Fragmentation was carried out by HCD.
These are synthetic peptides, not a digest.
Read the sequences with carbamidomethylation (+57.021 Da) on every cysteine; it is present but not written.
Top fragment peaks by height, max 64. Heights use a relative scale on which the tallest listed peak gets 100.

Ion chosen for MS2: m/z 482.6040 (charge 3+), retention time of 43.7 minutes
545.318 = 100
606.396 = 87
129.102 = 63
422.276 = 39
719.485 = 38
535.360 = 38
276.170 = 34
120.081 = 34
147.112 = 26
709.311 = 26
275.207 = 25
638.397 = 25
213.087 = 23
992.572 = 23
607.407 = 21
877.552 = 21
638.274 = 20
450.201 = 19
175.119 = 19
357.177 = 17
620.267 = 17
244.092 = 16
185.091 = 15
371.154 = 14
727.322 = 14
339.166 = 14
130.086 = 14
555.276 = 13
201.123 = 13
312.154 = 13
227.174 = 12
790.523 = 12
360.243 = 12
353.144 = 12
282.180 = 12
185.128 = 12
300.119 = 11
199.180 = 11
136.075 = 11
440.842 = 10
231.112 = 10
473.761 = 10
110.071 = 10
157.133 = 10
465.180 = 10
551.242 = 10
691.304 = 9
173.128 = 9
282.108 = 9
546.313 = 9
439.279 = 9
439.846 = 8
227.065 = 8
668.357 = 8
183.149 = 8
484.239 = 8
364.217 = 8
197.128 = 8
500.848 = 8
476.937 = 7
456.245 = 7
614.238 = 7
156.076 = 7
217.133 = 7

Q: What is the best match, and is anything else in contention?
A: QDIPDSALAIFKK [very high, 99%]

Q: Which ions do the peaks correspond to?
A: y1 at 147.112, y2 at 275.207, y3 at 422.276, y4 at 535.360, y5 at 606.396, y6 at 719.485, y6++ at 360.243, y7 at 790.523, y8 at 877.552, y8++ at 439.279, y9 at 992.572, y10++ at 545.318, b2 at 244.092, b3 at 357.177, b7 at 727.322, y1-H2O at 129.102, y1-NH3 at 130.086, b2-NH3 at 227.065, b3-H2O at 339.166, b5-H2O at 551.242, b6-H2O at 638.274, b7-H2O at 709.311, internal AL-CO at 157.133, internal PD-CO at 185.091, internal AL at 185.128, internal PD at 213.087, internal FK at 276.170, internal PDS-H2O at 282.108, internal PDS at 300.119, internal PDSA at 371.154, internal PDSAL at 484.239, internal PDSALA at 555.276, Imm-F at 120.081

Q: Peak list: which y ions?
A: y1, y2, y3, y4, y5, y6, y7, y8, y9 and y10.